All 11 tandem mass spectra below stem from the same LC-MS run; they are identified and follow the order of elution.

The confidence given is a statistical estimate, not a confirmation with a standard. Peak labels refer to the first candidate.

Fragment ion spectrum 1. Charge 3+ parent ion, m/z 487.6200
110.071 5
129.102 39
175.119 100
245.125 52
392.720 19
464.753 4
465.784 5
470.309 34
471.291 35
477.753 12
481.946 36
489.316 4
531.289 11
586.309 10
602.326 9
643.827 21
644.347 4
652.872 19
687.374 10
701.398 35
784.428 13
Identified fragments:
175.119,y1
481.946,precursor-NH3+++
652.872,y12++
392.720,y7++
784.428,y7
531.289,y4
687.374,y6
465.784,b9++
Ranked matches:
  RPRPVAPGVLNER (90%)
Modifications: none | Calculated monoisotopic mass: 1459.8372 Da | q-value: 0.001 | Source protein: FMN reductase (NADPH) (ssuE, Q88R97) | Stretches of unproven order: P2-A6, G8-V9, L10-E12

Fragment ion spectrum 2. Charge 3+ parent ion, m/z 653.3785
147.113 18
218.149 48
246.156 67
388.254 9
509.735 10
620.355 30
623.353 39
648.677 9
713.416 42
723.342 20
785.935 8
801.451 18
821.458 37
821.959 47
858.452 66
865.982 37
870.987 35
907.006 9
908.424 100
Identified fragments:
218.149,y2
821.959,b14++ isotope
713.416,y7
623.353,b10++
821.458,b14++
865.982,y15++
870.987,b15++
620.355,y16+++
147.113,y1
801.451,y14++
388.254,y4
785.935,b13++
Ranked matches:
  VKEHRKPEQLPLDAVAK (90%)
Modifications: none | Calculated monoisotopic mass: 1957.1109 Da | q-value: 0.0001 | Source protein: Periplasmic chaperone PpiD (PP_2304, Q88KI6) | Stretches of unproven order: H4-L10, P11-D13

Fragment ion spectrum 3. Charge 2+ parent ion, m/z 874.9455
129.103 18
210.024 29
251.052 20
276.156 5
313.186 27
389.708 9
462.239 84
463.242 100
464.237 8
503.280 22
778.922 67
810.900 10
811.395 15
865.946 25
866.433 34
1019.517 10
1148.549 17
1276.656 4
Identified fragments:
866.433,precursor-NH3++
865.946,precursor-H2O++
503.280,y5
129.103,y1-H2O
1148.549,y11
811.395,y15++ isotope
810.900,y15++
1019.517,y10
276.156,y2
1276.656,y12
Ranked matches:
  KNTEKEGSSWVGGIEK (90%)
Modifications: none | Calculated monoisotopic mass: 1747.8741 Da | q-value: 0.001 | Source protein: Polyhydroxyalkanoate granule-associated protein GA2 (PP_5007, Q88D21) | Stretches of unproven order: N2-E4, G7-V11, G12-I14, E15-K16

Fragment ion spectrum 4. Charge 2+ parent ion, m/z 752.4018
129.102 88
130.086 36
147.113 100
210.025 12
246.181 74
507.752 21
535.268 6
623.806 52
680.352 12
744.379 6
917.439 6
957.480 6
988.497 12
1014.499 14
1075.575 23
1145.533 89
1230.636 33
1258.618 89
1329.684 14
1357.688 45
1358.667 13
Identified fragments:
147.113,y1
1258.618,b12
1145.533,b11
129.102,y1-H2O
246.181,y2
1357.688,b13
130.086,y1-NH3
507.752,b10++
1014.499,b10
957.480,b9
Ranked matches:
  GSAQSLRQEGMIVK (90%)
Modifications: none | Calculated monoisotopic mass: 1502.7875 Da | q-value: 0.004 | Source protein: Adenosylhomocysteinase (ahcY, A5WA09) | Stretches of unproven order: G1-E9

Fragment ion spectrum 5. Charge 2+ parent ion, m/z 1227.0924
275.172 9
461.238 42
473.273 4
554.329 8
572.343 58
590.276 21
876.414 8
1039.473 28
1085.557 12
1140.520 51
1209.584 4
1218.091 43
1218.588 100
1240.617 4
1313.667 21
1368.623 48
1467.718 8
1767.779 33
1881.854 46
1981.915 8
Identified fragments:
1218.588,precursor-NH3++
572.343,b6
1140.520,y10
1368.623,y12
1881.854,y17
1218.091,precursor-H2O++
461.238,y4
1767.779,y16
1039.473,y9
1313.667,b13
590.276,y5
1085.557,b11
275.172,y2
554.329,b6-H2O
876.414,y8
1467.718,y13
473.273,b5
Ranked matches:
  VTGSKVNGNEVEVTYTNAEGEQK (99%)
Modifications: none | Calculated monoisotopic mass: 2452.1718 Da | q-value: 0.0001 | Stretches of unproven order: V1-K5, G8-E10, E12-V13, T16-A18, G20-E21, Q22-K23

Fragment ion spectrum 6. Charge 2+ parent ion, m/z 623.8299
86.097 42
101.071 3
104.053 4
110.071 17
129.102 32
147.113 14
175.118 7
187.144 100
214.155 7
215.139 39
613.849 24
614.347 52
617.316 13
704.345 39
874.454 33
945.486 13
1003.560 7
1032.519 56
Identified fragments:
187.144,a2
1032.519,y10
86.097,L/I immonium
215.139,b2
704.345,y6
874.454,y8
945.486,y9
617.316,y5
175.118,y1
101.071,Q immonium
Ranked matches:
  TLSAGLSGAWQR (99%)
Modifications: none | Calculated monoisotopic mass: 1245.6466 Da | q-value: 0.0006 | Source protein: OLD protein-like TOPRIM domain-containing protein (PP_3680, Q88GP0) | Stretches of unproven order: T1-L2, G5-L6, G8-Q11

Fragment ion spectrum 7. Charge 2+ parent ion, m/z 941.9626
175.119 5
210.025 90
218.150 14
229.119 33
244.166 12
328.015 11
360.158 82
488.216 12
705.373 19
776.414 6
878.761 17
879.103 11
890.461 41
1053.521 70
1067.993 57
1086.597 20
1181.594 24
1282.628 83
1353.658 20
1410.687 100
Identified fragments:
1410.687,y14
1282.628,y12
360.158,b3
1053.521,y10
890.461,y9
229.119,b2
1181.594,y11
1353.658,y13
705.373,y7
218.150,y2
776.414,y8
Ranked matches:
  LDMLGATQYNASSAEIAK (99%)
Modifications: none | Calculated monoisotopic mass: 1881.9142 Da | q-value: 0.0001 | Source protein: Flagellar hook protein FlgE (flgE, Q88ER5) | Stretches of unproven order: L1-D2, S12-I16, A17-K18

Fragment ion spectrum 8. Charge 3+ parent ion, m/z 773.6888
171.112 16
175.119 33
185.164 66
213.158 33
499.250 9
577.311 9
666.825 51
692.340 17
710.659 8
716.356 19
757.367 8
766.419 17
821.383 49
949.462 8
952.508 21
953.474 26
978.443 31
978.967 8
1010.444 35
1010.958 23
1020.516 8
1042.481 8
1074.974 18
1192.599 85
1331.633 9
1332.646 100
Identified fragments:
821.383,y7
175.119,y1
1074.974,y17++
692.340,y6
171.112,b2
577.311,y5
Ranked matches:
  AVQNSWRPDEWEEDAALM[Oxidation]R (90%)
Modifications: oxidation on M18 | Calculated monoisotopic mass: 2318.0386 Da | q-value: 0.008 | Source protein: Phosphoribosylformylglycinamidine synthase (purL, A0AAW4BWU4) | Stretches of unproven order: A1-V2, Q3-E12, A15-M18

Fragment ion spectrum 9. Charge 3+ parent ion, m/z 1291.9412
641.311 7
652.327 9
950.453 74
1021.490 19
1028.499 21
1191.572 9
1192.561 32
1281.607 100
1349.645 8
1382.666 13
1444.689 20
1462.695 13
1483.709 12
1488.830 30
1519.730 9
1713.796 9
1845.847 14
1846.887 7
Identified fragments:
1281.607,y12
950.453,y9
1028.499,b9
1444.689,b13-H2O
1021.490,y10
1845.847,b17
1462.695,b13
1382.666,y13
1483.709,y14
1713.796,y16
1191.572,b10
1519.730,b14
652.327,y6
1349.645,b12
641.311,y12++
Ranked matches:
  FLHVSTDEVYGTLGPNDPAFTETTPYAPNSPYSASK (90%)
Modifications: none | Calculated monoisotopic mass: 3872.8057 Da | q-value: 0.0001 | Source protein: dTDP-glucose 4,6-dehydratase (rffG, Q88LZ1) | Stretches of unproven order: F1-V9, G11-T12, P15-D17, P18-F20, T21-E22, P25-Y26, P28-S30, P31-K36

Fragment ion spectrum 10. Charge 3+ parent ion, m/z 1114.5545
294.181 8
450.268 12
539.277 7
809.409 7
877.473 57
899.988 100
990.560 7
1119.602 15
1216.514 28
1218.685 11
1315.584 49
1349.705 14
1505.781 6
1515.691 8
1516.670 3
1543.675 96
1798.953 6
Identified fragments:
899.988,y17++
1543.675,b14
877.473,y8
1315.584,b12
1216.514,b11
1119.602,y10
1349.705,y12
450.268,internal PPVGV
1218.685,y11
294.181,internal PPV
539.277,y4
990.560,y9
1798.953,y17
1505.781,y14
Ranked matches:
  AWGEVRDEGTDVPMPPVGVMVEIPAAVYQTK (90%)
Modifications: none | Calculated monoisotopic mass: 3340.6472 Da | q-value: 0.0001 | Source protein: phosphoenolpyruvate--protein phosphotransferase (ptsP, Q88CN5) | Stretches of unproven order: A1-D11, P13-M14, P15-V17, G18-V19, P24-V27, Y28-K31

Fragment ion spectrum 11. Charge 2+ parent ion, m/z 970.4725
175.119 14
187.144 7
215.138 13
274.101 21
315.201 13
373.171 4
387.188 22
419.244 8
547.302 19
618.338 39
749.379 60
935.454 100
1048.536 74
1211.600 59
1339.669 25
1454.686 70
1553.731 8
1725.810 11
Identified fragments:
935.454,y7
1048.536,y8
1454.686,y11
749.379,y6
1211.600,y9
618.338,y5
1339.669,y10
387.188,b4
274.101,internal TGD
547.302,y4
175.119,y1
215.138,b2
1725.810,y14
1553.731,y12
419.244,y3
187.144,a2
373.171,internal TGDV
Ranked matches:
  LTGDVDQYLWMAQMLR (99%)
Modifications: none | Calculated monoisotopic mass: 1938.9332 Da | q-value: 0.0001 | Source protein: D-amino acid dehydrogenase 2 (dadA2, Q88CB1) | Stretches of unproven order: L1-T2, G3-D4, M14-L15

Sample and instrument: Biological source: Pseudomonas putida KT2440. The sample: strain: PaW85 (KT2440 isogenic); material: whole cells; genotype: truA deletion; medium: M9 glucose + casamino acids; time: mid-log phase. Protease for the digest: trypsin. Instrument: LTQ Orbitrap XL.